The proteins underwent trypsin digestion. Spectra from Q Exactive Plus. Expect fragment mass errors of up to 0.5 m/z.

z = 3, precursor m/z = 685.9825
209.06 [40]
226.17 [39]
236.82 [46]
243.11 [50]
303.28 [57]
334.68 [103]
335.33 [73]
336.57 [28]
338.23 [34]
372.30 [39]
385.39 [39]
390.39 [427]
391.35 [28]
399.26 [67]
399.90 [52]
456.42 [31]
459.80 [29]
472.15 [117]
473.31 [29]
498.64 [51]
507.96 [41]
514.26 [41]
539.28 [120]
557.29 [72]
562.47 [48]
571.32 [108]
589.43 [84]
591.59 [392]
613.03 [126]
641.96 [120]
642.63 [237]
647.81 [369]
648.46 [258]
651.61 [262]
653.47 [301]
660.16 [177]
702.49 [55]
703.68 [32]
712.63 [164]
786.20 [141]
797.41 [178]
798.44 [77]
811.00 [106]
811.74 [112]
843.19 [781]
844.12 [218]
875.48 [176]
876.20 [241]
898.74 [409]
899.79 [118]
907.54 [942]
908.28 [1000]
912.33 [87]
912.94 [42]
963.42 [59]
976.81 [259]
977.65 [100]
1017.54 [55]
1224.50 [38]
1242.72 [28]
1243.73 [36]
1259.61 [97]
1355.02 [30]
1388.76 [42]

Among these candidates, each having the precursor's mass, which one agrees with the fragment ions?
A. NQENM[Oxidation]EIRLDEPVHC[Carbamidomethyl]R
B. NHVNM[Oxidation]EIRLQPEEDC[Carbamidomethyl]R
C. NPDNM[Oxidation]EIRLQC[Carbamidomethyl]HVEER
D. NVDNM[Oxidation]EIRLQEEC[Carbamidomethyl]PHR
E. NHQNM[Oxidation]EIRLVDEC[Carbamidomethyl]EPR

NQENM[Oxidation]EIRLDEPVHC[Carbamidomethyl]R (A). Looking at matched b and y ions, we get 20 for A, 2 for B, 1 for C, 2 for D and 2 for E.

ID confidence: 0.99
Fragment assignments: 226.17 = b2-NH3; 236.82 = y3^2; 243.11 = b2; 334.68 = y5^2; 372.30 = b3; 399.26 = y6^2; 472.15 = y3; 473.31 = y3 iso1; 562.47 = y13^3; 571.32 = y4; 591.59 = y9^2; 647.81 = y10^2; 712.63 = y11^2; 786.20 = y12^2; 797.41 = y6; 798.44 = y6 iso1; 843.19 = y13^2; 875.48 = b7; 898.74 = y14-H2O^2; 907.54 = y14^2; 912.33 = y7; 1259.61 = b10; 1388.76 = b11